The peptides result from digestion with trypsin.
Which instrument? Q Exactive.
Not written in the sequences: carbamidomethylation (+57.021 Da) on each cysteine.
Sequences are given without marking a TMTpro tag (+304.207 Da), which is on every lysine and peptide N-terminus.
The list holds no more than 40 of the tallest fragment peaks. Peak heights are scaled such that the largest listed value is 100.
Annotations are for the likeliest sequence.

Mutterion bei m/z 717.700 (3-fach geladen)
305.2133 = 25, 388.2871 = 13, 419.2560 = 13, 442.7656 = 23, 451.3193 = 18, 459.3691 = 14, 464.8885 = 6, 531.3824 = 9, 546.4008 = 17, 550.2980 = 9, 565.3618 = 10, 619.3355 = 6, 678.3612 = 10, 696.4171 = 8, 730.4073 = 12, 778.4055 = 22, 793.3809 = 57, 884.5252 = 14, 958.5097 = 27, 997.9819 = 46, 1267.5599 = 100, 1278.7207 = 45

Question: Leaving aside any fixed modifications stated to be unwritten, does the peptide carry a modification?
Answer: No, none to report.

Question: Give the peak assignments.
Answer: {"451.3193": "y1+ +K", "565.3618": "y2+ +N", "884.5252": "y4+ +YR", "442.7656": "y4++", "419.2560": "b1+ +N", "550.2980": "b2+ +M", "678.3612": "b3+ +Q", "793.3809": "b4+ +D", "1267.5599": "b8+", "305.2133": "intact tag"}

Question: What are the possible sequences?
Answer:
1) NMQDMVEDYRNK	near certain

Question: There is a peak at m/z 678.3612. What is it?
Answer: You are looking at b3+ at m/z 678.3612, which corresponds to the first 3 residues (NMQ), charge 1+.

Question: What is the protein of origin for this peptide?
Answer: Keratin, type II cytoskeletal 1 (KRT1, P04264), residues 258 to 269.

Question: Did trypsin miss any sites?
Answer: 1 missed, following R10.

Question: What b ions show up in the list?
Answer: b1, b2, b3, b4 and b8.